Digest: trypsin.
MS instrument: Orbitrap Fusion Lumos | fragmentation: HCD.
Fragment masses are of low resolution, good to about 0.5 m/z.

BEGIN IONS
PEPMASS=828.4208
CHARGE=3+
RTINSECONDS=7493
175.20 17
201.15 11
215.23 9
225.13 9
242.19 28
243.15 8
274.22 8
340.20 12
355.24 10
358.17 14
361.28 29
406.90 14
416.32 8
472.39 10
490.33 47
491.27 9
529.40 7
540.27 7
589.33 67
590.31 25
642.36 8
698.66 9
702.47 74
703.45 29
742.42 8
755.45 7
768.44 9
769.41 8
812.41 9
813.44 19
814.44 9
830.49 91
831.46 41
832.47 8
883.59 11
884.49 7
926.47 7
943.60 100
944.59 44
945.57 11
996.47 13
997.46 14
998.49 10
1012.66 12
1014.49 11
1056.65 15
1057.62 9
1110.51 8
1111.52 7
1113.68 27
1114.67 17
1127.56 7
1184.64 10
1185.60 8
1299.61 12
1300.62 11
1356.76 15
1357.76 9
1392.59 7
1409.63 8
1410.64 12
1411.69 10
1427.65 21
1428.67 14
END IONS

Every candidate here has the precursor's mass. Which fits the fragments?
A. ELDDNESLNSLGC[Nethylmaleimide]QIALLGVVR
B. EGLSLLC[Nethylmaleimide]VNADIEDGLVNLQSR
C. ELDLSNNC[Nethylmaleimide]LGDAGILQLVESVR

ELDLSNNC[Nethylmaleimide]LGDAGILQLVESVR, labeled C.

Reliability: 99%
Fragment annotation:
175.20 → y1
274.22 → y2
361.28 → y3
490.33 → y4
589.33 → y5
702.47 → y6
830.49 → y7
943.60 → y8
1056.65 → y9
1113.68 → y10
1356.76 → y13
358.17 → b3
1014.49 → b8
1127.56 → b9
1299.61 → b11
1427.65 → b13
812.41 → y7-H2O
813.44 → y7-NH3
926.47 → y8-NH3
225.13 → b2-H2O
340.20 → b3-H2O
540.27 → b5-H2O
768.44 → b7-H2O
996.47 → b8-H2O
1110.51 → b9-NH3
1409.63 → b13-H2O
1410.64 → b13-NH3
215.23 → a2
997.46 → b8-NH3 or b18++
1184.64 → b10 or y11
491.27 → y4 isotope
590.31 → y5 isotope
703.45 → y6 isotope
814.44 → y7-NH3 isotope
831.46 → y7 isotope
944.59 → y8 isotope
1057.62 → y9 isotope
1111.52 → b9-NH3 isotope
1114.67 → y10 isotope
1300.62 → b11 isotope
1357.76 → y13 isotope
1411.69 → b13-NH3 isotope
1428.67 → b13 isotope